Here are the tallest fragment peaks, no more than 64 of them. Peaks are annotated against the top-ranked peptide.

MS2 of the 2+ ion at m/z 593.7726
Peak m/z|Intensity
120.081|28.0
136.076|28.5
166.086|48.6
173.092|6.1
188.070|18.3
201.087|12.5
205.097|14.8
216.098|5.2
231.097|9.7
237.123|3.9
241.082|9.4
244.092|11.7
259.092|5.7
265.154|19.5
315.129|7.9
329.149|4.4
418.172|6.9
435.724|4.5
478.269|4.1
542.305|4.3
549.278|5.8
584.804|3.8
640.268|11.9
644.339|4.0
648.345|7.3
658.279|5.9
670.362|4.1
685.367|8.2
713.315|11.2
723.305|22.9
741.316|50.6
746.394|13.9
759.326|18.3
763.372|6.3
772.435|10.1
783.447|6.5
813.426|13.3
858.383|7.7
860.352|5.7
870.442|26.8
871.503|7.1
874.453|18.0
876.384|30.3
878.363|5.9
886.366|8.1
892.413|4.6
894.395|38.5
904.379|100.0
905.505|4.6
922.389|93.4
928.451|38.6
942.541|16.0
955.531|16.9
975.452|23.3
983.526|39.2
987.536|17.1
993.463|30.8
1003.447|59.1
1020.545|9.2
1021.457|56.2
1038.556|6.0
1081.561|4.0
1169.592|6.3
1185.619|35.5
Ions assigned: {"y1 +F": 166.086, "y2 +V": 265.154, "y5 +RTY": 685.367, "y6 +Q": 813.426, "y7 +D": 928.451, "b2 +EE": 259.092, "b5 +DQR": 658.279, "b6 +T": 759.326, "b7 +Y": 922.389, "b8 +V": 1021.457, "b2-18": 241.082, "b5-18": 640.268, "b6-18": 741.316, "b7-18": 904.379, "b8-18": 1003.447, "a2": 231.097, "a7": 894.395, "a8": 993.463, "internal QRTY": 549.278, "F immonium": 120.081, "Y immonium": 136.076}
Matches: {"EEDQRTYVF": "99%"}
Modified residues: none
Intensity explained: 58%
Cleavages seen: 7 of 8
Likely also present: NEAVKIIHDF (2+), giving b2 244.092, b3 315.129, y3 418.172, y5 644.339, y6 772.435, y7 871.503, y8 942.541, b9 1020.545

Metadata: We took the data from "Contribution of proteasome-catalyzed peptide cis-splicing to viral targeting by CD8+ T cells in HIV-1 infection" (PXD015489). Sample species: Homo sapiens. The study asks whether proteasome-catalyzed peptide cis-splicing generates HLA class I-bound HIV-1 epitopes on infected cells. HLA-I peptides were immunoprecipitated from HIV-1-infected and uninfected human cell lines (C8166 T cells and CD4.221 single HLA allele transfectants) and sequenced de novo by LC-MS/MS to find spliced viral peptides. These peptides were analyzed without prior protease digestion. Spectra were acquired on Orbitrap Fusion Lumos.